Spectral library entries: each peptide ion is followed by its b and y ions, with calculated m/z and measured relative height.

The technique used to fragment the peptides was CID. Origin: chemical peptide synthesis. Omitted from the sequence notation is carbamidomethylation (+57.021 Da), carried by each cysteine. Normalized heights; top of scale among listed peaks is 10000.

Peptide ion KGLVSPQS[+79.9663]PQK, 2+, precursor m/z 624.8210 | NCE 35
'186.1237': 200 b2
'275.1714': 300 y2
'291.6841': 100 b6++
'299.2078': 900 b3
'355.7134': 300 b7++
'372.2242': 7300 y3
'382.6706': 200 y6++
'398.2762': 8799 b4
'426.1866': 100 y7++
'439.2126': 200 b8++
'475.7208': 400 y8++
'485.3082': 5000 b5
'487.7390': 200 b9++
'532.2628': 300 y9++
'539.2225': 1600 y4
'551.7682': 600 b10++
'560.7736': 600 y10++
'582.3610': 600 b6
'667.2811': 1300 y5
'710.4196': 1899 b7
'764.3339': 6499 y6
'851.3658': 10000 y7
'877.4179': 400 b8
'950.4343': 2300 y8
'974.4707': 100 b9
'1063.5183': 1000 y9
'1102.5293': 2400 b10
'1120.5398': 3899 y10

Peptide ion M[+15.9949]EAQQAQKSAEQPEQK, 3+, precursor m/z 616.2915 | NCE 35
'275.1714': 700 y2
'277.0853': 1000 b2
'348.1224': 1000 b3
'379.6876': 300 y6++
'404.2140': 200 y3
'415.2061': 200 y7++
'458.7222': 400 y8++
'466.2187': 300 b8++
'476.1810': 400 b4
'501.2667': 4299 y4
'509.7347': 700 b9++
'522.7697': 1899 y9++
'545.2533': 900 b10++
'586.7990': 1500 y10++
'604.2396': 4800 b5
'609.7746': 200 b11++
'622.3175': 300 y11++
'629.3253': 900 y5
'673.8039': 2100 b12++
'675.2767': 700 b6
'686.3468': 1899 y12++
'750.3761': 3201 y13++
'758.3679': 3501 y6
'785.8947': 10000 y14++
'786.8516': 2100 b14++
'803.3352': 1100 b7
'829.4050': 1100 y7
'850.4159': 1700 y15++
'916.4371': 1200 y8
'931.4302': 200 b8
'1218.5419': 100 b11
'1346.6005': 100 b12

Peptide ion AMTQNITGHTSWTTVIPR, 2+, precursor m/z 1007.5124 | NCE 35
'385.2558': 2300 y3
'484.3242': 700 y4
'528.2505': 300 b10++
'530.7929': 100 y9++
'546.2341': 400 b5
'585.3719': 1400 y5
'659.3181': 900 b6
'678.3569': 200 y12++
'686.4196': 2500 y6
'715.3301': 100 b13++
'734.8990': 100 y13++
'760.3658': 400 b7
'791.9205': 1500 y14++
'817.3873': 400 b8
'855.9497': 400 y15++
'872.4988': 1801 y7
'906.4736': 3601 y16++
'954.4462': 2800 b9
'959.5309': 3701 y8
'971.9938': 300 y17++
'1055.4939': 1899 b10
'1060.5786': 5298 y9
'1142.5259': 800 b11
'1197.6375': 3301 y10
'1254.6589': 6201 y11
'1328.6052': 900 b12
'1355.7067': 10000 y12
'1429.6528': 500 b13
'1468.7906': 1500 y13
'1530.7006': 300 b14
'1582.8336': 900 y14
'1629.7689': 2600 b15
'1742.8530': 4199 b16
'1839.9058': 100 b17

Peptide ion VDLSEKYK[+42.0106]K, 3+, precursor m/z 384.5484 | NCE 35
'215.1026': 1100 b2
'328.1867': 100 b3
'369.2133': 200 y5++
'412.7292': 900 y6++
'469.2713': 7598 y7++
'480.2816': 100 y3
'526.7848': 10000 y8++

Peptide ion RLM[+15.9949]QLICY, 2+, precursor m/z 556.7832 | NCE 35
'182.0812': 800 y1
'342.1118': 7700 y2
'386.2309': 600 b6++
'417.2278': 300 b3
'455.1959': 900 y3
'466.2462': 6499 b7++
'545.2864': 200 b4
'568.2800': 100 y4
'658.3705': 1300 b5
'696.3385': 200 y5
'771.4545': 10000 b6
'931.4852': 2400 b7

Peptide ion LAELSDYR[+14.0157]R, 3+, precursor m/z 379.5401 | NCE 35
'185.1284': 1100 b2
'254.6532': 2900 y3++
'312.1666': 100 y4++
'314.1711': 200 b3
'355.6826': 400 y5++
'412.2247': 1100 y6++
'427.2551': 100 b4
'476.7460': 10000 y7++
'512.2645': 4099 y8++
'629.3141': 400 b6

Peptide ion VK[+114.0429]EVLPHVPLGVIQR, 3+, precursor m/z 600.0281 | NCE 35
'342.2136': 400 b2
'343.2214': 100 y6++
'390.7343': 100 b6++
'391.7478': 1500 y7++
'416.2616': 100 y3
'441.2820': 400 y8++
'459.2638': 10000 b7++
'471.2562': 300 b3
'508.7980': 9199 b8++
'509.8115': 700 y9++
'515.3300': 200 y4
'557.3244': 200 b9++
'558.3378': 1200 y10++
'570.3246': 400 b4
'572.3515': 800 y5
'613.8664': 200 b10++
'614.8799': 200 y11++
'664.4141': 600 y12++
'683.4086': 1000 b5
'685.4355': 400 y6
'691.9114': 100 b12++
'728.9354': 1100 y13++
'780.4614': 300 b6
'782.4883': 9702 y7
'850.0043': 200 y14++
'881.5567': 400 y8
'917.5203': 300 b7
'1016.5887': 500 b8
'1018.6156': 100 y9

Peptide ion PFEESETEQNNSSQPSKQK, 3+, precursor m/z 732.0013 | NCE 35
'245.1284': 1200 b2
'245.6528': 100 y4++
'275.1714': 600 y2
'294.1792': 100 y5++
'374.1711': 1500 b3
'401.7245': 400 y7++
'502.2620': 800 y9++
'503.2137': 3501 b4
'559.2834': 900 y10++
'587.3511': 900 y5
'590.2457': 1000 b5
'623.3127': 800 y11++
'687.8340': 1300 y12++
'715.4097': 2900 y6
'719.2883': 2900 b6
'738.3578': 300 y13++
'802.4418': 1899 y7
'820.3359': 1500 b7
'846.3952': 2500 y15++
'889.4738': 100 y8
'910.9165': 2600 y16++
'949.3785': 2800 b8
'960.4163': 500 b17++
'975.4378': 10000 y17++
'1003.5167': 2100 y9
'1024.4456': 1000 b18++
'1048.9720': 2500 y18++
'1077.4371': 2400 b9
'1117.5596': 1100 y10
'1191.4800': 1000 b10
'1245.6182': 100 y11
'1475.7085': 500 y13

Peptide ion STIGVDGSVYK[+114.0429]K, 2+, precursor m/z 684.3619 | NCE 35
'302.1711': 100 b3
'359.1925': 800 b4
'389.2507': 1200 y2
'398.2216': 100 y6++
'455.7351': 100 y7++
'458.2609': 1100 b5
'505.2693': 200 y8++
'533.7800': 1200 y9++
'552.3140': 3201 y3
'573.2878': 1200 b6
'590.3220': 7202 y10++
'611.3091': 100 b11++
'630.3093': 200 b7
'640.8459': 300 y11++
'651.3824': 1200 y4
'717.3414': 200 b8
'738.4145': 1000 y5
'795.4359': 4500 y6
'816.4098': 300 b9
'910.4629': 10000 y7
'979.4731': 400 b10
'1009.5313': 1600 y8
'1066.5527': 4600 y9
'1179.6368': 500 y10
'1221.6110': 1700 b11

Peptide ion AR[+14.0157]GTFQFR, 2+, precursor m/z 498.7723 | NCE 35
'175.1190': 1899 y1
'242.1611': 800 b2
'274.1530': 100 b5++
'299.1826': 200 b3
'322.1874': 800 y2
'338.1823': 300 b6++
'400.2303': 500 b4
'411.7165': 300 b7++
'450.2459': 700 y3
'463.2538': 600 y7++
'547.2987': 1801 b5
'597.3143': 1100 y4
'675.3573': 5698 b6
'698.3621': 1400 y5
'755.3835': 10000 y6
'822.4257': 3799 b7